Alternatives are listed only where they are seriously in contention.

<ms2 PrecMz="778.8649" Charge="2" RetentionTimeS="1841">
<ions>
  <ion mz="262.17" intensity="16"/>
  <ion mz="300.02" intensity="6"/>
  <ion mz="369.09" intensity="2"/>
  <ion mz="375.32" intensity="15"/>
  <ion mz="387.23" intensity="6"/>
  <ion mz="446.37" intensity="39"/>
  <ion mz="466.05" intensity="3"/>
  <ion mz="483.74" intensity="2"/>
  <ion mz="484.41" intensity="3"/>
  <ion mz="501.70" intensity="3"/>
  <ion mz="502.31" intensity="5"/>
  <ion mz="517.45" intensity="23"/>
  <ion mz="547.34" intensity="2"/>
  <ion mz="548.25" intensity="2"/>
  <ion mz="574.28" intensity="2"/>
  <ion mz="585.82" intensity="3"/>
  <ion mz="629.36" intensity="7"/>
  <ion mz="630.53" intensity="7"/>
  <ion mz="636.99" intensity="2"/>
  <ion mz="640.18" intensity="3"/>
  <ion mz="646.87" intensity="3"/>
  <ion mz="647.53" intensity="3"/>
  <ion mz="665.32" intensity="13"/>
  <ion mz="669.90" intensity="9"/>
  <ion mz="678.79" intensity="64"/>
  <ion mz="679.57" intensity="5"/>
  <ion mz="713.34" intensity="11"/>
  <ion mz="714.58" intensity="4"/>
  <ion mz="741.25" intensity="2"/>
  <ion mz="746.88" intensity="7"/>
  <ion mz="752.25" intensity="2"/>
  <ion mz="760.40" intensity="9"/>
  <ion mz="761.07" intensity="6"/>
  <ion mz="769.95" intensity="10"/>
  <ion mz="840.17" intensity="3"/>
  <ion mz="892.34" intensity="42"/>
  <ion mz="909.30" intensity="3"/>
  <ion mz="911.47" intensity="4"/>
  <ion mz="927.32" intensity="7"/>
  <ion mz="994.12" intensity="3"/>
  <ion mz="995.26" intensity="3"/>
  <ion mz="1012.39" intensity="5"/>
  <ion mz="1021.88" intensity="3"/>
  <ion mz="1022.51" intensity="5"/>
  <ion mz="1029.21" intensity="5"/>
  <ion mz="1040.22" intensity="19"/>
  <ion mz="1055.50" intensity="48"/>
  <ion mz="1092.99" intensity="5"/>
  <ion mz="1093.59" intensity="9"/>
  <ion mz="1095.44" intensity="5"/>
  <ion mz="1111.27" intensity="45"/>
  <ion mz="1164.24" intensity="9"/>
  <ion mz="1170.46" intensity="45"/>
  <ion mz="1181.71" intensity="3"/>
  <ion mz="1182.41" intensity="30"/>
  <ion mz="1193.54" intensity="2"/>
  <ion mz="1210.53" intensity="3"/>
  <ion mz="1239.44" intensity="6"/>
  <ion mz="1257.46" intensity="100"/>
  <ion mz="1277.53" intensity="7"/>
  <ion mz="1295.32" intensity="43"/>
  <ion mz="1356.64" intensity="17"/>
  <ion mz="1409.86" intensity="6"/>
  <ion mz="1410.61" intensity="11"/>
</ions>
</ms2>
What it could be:
  AEVSDYDM(+15.99)IAALDK - 99%
Elemental formula: C66H105N15O26S | Calculated monoisotopic mass: 1555.7076 Da | Error: +4.9 ppm | Matched intensity: 84% | Backbone bonds with an ion: 11 of 13 | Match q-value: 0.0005 | Source protein: Ribosome hibernation promoting factor (yvyD, A0A136WIR5) | Residues: 63-76 | Protein's organism: Anaerotignum neopropionicum | Precursor neutral mass: 1555.715 Da
Peak identities: 262.17 (y2), 300.02 (b3), 369.09 (b4-H2O), 375.32 (y3), 387.23 (b4), 446.37 (y4), 502.31 (b5), 517.45 (y5), 585.82 (y10++), 629.36 (y11++), 665.32 (b6), 669.90 (y12-H2O++), 678.79 (y12++), 760.40 (y7-NH3), 769.95 (p-H2O++), 892.34 (y8), 909.30 (b8-H2O), 927.32 (b8), 1012.39 (a9), 1022.51 (b9-H2O), 1040.22 (b9), 1055.50 (y9), 1093.59 (b10-H2O), 1111.27 (b10), 1170.46 (y10), 1182.41 (b11), 1239.44 (y11-H2O), 1257.46 (y11), 1277.53 (b12-H2O), 1295.32 (b12), 1356.64 (y12), 1410.61 (b13)

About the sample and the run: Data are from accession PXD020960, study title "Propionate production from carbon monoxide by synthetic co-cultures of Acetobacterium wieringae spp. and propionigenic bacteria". The study's record names Acetobacterium wieringae and Anaerotignum neopropionicum DSM 3847. Experimental condition: strain: Acetobacterium wieringae strain JM + Anaerotignum neopropionicum DSM 3847; material: cell pellet; treatment: carbon monoxide with 20 mM acetate; medium: basal medium with 1 mM formate, 0.1 g/L yeast extract, 20 mM acetate, CO/N2/CO2 (50:30:20) headspace; time: day 15; extract: SDS lysate, in-gel trypsin digest; fraction: gel slice 3. The protease used was trypsin. Instrument: LTQ Orbitrap; fragmentation: CID. Fragment masses are of low resolution, good to about 0.5 m/z.